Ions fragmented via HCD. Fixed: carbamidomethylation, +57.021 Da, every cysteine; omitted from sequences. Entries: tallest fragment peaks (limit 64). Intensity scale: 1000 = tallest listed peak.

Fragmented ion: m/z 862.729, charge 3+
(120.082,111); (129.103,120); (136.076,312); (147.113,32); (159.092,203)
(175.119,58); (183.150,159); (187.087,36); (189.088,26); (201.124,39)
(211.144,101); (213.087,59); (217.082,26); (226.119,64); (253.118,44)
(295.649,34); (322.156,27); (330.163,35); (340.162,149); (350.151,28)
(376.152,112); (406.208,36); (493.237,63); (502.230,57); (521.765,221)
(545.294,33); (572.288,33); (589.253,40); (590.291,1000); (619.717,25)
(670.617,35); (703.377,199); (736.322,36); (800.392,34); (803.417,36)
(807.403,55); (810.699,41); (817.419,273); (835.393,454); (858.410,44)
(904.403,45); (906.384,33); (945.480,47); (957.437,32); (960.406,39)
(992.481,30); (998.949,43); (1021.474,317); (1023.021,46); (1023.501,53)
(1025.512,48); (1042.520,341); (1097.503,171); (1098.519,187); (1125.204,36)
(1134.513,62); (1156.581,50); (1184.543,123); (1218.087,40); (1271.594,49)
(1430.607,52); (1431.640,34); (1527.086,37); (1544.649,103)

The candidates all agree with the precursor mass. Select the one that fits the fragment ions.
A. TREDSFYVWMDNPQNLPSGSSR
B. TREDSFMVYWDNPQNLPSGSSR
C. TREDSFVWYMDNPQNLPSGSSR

Select C (TREDSFVWYMDNPQNLPSGSSR).

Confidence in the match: secure, 99%
Assigned peaks: 120.08 [immonium F]; 136.08 [immonium Y]; 159.09 [immonium W]; 175.12 [y1]; 183.15 [int LP-CO]; 211.14 [int LP]; 226.12 [int PQ]; 295.65 [y6(2+)]; 322.16 [int WY-CO]; 340.16 [int NPQ]; 350.15 [int WY]; 406.21 [y4]; 493.24 [y5]; 502.23 [b4]; 521.77 [y10(2+)]; 572.29 [y6-H2O]; 589.25 [b5]; 590.29 [y6]; 703.38 [y7]; 736.32 [b6]; 800.39 [y8-NH3]; 807.40 [a7]; 817.42 [y8]; 835.39 [b7]; 945.48 [y9]; 998.95 [b16(2+)]; 1021.47 [b8]; 1025.51 [y10-NH3]; 1042.52 [y10]; 1156.58 [y11]; 1184.54 [b9]; 1271.59 [y12]; 1430.61 [b11]; 1544.65 [b12]